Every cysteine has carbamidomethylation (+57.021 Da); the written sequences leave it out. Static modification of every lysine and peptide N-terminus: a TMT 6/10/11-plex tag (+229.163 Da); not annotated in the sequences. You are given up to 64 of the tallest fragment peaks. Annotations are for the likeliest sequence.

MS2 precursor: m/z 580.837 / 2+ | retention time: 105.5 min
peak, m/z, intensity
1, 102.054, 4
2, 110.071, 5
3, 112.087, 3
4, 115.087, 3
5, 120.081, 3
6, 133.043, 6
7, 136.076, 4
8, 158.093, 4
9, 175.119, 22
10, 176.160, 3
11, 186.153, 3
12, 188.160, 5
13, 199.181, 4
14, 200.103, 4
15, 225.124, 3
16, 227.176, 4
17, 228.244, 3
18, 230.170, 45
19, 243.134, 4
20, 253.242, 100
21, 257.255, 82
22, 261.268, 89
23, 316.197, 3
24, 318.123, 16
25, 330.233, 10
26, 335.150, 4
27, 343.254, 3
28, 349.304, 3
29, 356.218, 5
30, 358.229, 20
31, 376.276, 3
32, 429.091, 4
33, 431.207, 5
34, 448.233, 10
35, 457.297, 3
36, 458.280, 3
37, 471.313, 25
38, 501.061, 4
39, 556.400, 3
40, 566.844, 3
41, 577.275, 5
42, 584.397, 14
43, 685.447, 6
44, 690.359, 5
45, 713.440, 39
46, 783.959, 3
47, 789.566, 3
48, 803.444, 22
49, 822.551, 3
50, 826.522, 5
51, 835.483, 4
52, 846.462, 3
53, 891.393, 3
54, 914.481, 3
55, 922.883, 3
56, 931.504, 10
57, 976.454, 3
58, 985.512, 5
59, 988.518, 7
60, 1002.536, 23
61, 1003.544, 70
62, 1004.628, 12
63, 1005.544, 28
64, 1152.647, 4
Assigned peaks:
102.054: imm(E)
112.087: imm(R-17)
133.043: imm(C(cam))
158.093: y1-17
175.119: y1
230.170: whole tag
318.123: y2-17
330.233: a1
335.150: y2
356.218: internal LIE
358.229: b1
431.207: y3-17
448.233: y3
471.313: b2
556.400: a3
577.275: y4
584.397: b3
685.447: a4
690.359: y5
713.440: b4
803.444: y6
826.522: b5
Proposed peptide: QLIEICR [65%]; alternatively QLIELCR [35%]
The I/L forms fit the peaks equally well.
Neutral mass: 1159.659 Da

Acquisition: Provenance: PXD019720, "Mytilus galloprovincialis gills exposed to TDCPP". The origin of the sample is Mytilus galloprovincialis. Experimental condition: run type: fraction series; material: gills; mixed conditions: control, solvent control (acetone) and TDCPP 10 µg/L at 7 and 28 days; extract: high pH reversed-phase peptide fraction; fraction: fraction 5. For digestion, trypsin was used. The mass spectrometer used for acquisition was LTQ Orbitrap Elite.